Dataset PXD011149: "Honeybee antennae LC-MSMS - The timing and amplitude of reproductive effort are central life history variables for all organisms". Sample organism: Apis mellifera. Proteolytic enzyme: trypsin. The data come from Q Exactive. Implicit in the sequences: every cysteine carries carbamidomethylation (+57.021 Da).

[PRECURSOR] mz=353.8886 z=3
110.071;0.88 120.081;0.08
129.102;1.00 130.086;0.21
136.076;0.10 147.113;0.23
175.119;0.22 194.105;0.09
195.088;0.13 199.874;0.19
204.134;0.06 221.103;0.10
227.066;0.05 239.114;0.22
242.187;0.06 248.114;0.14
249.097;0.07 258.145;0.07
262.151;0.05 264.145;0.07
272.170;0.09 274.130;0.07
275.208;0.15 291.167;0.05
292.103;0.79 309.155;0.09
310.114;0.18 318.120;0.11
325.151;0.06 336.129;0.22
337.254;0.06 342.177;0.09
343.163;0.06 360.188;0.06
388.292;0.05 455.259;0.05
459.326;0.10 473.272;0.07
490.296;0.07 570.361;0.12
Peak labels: 147.11 y1 +K | 275.21 y2 +K | 388.29 y3 +I | 459.33 y4 +A | 360.19 b4 | 473.27 b5 +L | 129.10 y1-H2O | 130.09 y1-NH3 | 570.36 y5-NH3 | 342.18 b4-H2O | 343.16 b4-NH3 | 455.26 b5-H2O
Candidate peptides:
1. KGSSLQAIKK | 99%
Modifications: none
Theoretical neutral mass: 1058.6448 Da
Protein: Histone H1 (725238, A0A7M7GF69)
Organism: Apis mellifera
Order taken from the database: K1-S4